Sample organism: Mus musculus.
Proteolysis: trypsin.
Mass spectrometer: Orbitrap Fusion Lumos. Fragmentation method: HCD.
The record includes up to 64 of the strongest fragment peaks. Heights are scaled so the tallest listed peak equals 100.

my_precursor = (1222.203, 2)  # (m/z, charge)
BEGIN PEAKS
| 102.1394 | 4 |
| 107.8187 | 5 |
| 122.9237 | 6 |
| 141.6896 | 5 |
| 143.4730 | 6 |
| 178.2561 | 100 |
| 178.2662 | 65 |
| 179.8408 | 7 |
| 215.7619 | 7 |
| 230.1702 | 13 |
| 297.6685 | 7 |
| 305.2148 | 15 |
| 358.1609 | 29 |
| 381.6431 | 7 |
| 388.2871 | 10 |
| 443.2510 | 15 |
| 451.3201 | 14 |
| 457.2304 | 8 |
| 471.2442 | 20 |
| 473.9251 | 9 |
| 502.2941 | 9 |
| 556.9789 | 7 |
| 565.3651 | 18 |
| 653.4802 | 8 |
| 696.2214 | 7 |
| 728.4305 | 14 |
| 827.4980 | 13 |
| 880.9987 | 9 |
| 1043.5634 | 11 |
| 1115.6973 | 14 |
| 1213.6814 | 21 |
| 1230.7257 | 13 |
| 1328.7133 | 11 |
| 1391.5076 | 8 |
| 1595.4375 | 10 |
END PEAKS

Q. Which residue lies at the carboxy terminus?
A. Lysine (K).

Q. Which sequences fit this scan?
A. LEDLIVK(tmtpro)DGLTDVYNK(tmtpro) (very high, 99%)

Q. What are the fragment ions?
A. 451.3201 is y1, 565.3651 is y2, 728.4305 is y3, 827.4980 is y4, 1043.5634 is y6, 1213.6814 is y8, 1328.7133 is y9, 880.9987 is y10++, 358.1609 is b3, 471.2442 is b4, 1115.6973 is b7, 1230.7257 is b8, 443.2510 is a4, 305.2148 is intact tag

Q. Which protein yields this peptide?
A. Acetyl-CoA acetyltransferase, mitochondrial (Acat1, Q8QZT1), residues 172 to 187.

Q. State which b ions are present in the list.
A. b3, b4, b7 and b8.

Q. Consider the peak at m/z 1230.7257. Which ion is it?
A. m/z 1230.7257 corresponds to b8, i.e. the first 8 residues (LEDLIVKD), charge 1+.